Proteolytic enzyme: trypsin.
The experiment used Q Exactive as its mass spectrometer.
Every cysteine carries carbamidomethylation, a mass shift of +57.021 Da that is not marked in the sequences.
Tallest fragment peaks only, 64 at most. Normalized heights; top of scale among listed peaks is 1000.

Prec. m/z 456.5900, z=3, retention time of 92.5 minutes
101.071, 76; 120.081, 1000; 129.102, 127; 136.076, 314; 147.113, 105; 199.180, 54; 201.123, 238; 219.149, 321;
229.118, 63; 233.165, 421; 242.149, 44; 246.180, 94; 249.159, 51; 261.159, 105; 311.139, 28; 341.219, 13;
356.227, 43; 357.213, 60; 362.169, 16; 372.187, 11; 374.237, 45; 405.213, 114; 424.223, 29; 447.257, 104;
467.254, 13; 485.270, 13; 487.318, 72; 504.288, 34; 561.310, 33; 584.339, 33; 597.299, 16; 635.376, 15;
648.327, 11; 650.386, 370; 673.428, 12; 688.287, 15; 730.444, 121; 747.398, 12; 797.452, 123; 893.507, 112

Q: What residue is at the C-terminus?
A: Lysine (K).

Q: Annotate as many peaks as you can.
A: y1 at 147.113; y2 at 246.180; y6 at 673.428; y7 at 730.444; y8 at 893.507; y8++ at 447.257; y10++ at 561.310; b3 at 362.169; y1-H2O at 129.102; y7-NH3++ at 357.213; a2 at 219.149; int. DL-CO at 201.123; int. DL at 229.118; int. GADK at 372.187; int. LYGA at 405.213; imm F at 120.081; imm Y at 136.076

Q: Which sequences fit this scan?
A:
  FVDLYGADKLVK (prob. 99%)

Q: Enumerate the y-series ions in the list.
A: y1, y2, y6, y7, y8 and y10.

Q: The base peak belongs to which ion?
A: For m/z 120.081, the assignment is imm F: the immonium ion of phenylalanine.